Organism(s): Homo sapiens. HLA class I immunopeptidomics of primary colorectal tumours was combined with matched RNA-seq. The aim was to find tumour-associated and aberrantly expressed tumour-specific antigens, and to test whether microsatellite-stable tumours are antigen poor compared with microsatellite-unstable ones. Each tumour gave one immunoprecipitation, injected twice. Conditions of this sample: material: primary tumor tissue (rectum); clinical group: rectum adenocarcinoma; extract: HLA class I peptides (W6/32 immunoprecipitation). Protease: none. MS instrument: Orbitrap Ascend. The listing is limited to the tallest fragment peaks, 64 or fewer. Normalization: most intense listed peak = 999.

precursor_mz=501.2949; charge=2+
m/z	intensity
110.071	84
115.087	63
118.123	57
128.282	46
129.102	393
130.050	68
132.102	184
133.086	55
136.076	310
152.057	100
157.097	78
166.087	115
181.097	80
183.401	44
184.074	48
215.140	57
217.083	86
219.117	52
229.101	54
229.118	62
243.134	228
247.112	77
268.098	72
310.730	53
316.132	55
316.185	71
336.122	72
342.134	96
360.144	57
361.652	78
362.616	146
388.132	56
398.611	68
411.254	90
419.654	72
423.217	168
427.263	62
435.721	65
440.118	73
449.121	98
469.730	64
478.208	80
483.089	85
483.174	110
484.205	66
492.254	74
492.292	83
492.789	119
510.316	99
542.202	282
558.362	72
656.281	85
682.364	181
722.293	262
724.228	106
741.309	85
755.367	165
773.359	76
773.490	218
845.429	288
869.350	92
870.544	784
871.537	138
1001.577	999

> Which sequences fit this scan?
MPSKVKAQL (0.99)

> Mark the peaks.
132.102 -> y1, 229.101 -> b2, 243.134 -> y2-NH3, 316.132 -> b3, 427.263 -> y8-NH3(2+), 492.292 -> precursor-H2O(2+), 558.362 -> y5, 773.490 -> y7, 870.544 -> y8, 1001.577 -> precursor

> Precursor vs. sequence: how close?
Theoretical m/z = 501.2942, thus error = +1.3 ppm.